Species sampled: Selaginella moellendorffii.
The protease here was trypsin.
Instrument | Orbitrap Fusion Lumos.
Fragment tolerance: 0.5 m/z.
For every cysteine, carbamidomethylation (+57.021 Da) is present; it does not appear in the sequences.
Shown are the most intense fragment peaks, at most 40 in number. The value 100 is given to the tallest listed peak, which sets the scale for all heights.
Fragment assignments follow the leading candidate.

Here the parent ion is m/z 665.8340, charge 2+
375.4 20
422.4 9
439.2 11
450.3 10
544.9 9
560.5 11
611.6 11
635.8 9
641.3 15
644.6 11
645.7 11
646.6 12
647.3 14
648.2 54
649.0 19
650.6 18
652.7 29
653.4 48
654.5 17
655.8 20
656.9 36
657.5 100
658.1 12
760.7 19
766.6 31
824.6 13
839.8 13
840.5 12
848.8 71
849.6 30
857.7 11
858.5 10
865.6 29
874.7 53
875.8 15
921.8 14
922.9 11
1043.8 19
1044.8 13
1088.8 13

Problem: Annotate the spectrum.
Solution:
| m/z | ion |
|---|---|
| 375.4 | y3 |
| 544.9 | y10^2+ |
| 646.6 | y6 |
| 656.9 | prec-18^2+ |
| 760.7 | y7 |
| 857.7 | b8 or y8-17 |
| 874.7 | y8 |
| 875.8 | y8 iso1 |
| 1088.8 | y10 |

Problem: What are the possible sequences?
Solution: ELDVNNDGVLSR 99%

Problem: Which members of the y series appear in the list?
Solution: y3, y6, y7, y8 and y10.

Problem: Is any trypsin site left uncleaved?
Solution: Zero.